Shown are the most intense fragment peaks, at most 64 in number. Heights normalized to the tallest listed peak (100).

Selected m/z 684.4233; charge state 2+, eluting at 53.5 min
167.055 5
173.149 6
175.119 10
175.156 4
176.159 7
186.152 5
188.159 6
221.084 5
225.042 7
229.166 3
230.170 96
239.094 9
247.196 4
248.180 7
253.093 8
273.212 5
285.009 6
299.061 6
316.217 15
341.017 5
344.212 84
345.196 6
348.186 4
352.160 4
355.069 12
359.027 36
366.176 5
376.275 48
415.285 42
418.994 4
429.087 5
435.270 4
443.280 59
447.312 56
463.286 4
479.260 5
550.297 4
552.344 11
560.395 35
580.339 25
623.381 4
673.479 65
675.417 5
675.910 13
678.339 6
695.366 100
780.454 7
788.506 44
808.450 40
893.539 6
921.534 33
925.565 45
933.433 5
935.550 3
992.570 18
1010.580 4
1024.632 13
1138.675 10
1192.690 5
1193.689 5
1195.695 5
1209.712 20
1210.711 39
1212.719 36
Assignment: (tmt)-NVHDLLAK(tmt) (prob. 99%)
Mods: a TMT 6/10/11-plex tag on the N-terminus and a TMT 6/10/11-plex tag on K8
Chemical formula: C56[13C]8H108N14[15N]2O16
Theoretical neutral mass: 1366.8338 Da
Bond coverage: 7 of 7
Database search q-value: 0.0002
Protein: Probable ubiquitin carboxyl-terminal hydrolase FAF (faf, P55824)
Organism: Drosophila melanogaster
Measured neutral mass: 1366.832 Da
Residues whose order the peaks leave open: none
Annotation: 230.170 tag ion | 253.093 internal HD | 316.217 a1 | 344.212 b1 | 348.186 b4^2+ | 352.160 internal VHD | 366.176 internal HDL | 376.275 y1 | 415.285 a2 | 443.280 b2 | 447.312 y2 | 463.286 y6^2+ | 479.260 internal HDLL | 552.344 a3 | 560.395 y3 | 580.339 b3 | 673.479 y4 | 675.417 p-18^2+ | 675.910 p-17^2+ | 678.339 b4-17 | 695.366 b4 | 780.454 a5 | 788.506 y5 | 808.450 b5 | 893.539 a6 | 921.534 b6 | 925.565 y6 | 992.570 b7 | 1024.632 y7

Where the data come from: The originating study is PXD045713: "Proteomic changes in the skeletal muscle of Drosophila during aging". The sample was sourced from Drosophila melanogaster. Conditions of this sample: run type: fraction series; strain: w1118; material: thorax (skeletal muscle), male; mixed conditions: age 1 week and 8 weeks; fraction: 2. Peptides were produced with trypsin as the protease. Instrument: Orbitrap Fusion, HCD.